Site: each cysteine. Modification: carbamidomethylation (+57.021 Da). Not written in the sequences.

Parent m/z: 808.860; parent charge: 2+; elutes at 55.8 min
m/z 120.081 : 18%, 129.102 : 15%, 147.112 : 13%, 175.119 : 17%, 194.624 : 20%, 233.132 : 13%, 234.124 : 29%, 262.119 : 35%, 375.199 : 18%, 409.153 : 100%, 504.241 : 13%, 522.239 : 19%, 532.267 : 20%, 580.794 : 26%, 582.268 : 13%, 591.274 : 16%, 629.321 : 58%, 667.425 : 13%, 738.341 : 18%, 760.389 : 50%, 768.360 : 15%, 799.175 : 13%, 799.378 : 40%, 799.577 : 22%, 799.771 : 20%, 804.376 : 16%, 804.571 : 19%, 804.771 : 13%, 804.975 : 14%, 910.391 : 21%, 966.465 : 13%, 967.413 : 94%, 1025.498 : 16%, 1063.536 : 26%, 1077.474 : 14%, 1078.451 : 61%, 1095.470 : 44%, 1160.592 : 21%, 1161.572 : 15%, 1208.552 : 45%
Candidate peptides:
1. NFM[+15.9949]IQGGDFSEGNGK: 0.90
Modifications: oxidation on M3 | Intensity explained: 52% | Bonds covered: 10 of 14 | From protein: NK-tumor recognition protein (NKTR, P30414) | Position in protein: 70-84 | Organism: Homo sapiens
Annotated peaks: 409.153 [b3], 967.413 [y10], 1078.451 [y11-NH3], 1208.552 [y12], 1095.470 [y11], 262.119 [b2], 234.124 [a2], 910.391 [y9], 522.239 [b4], 738.341 [y7], 120.081 [immonium F], 375.199 [y4], 591.274 [y6], 129.102 [y1-H2O], 504.241 [y5], 147.112 [y1]

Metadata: Source species: Homo sapiens. Proteolysis was carried out with trypsin. Fragmentation = HCD.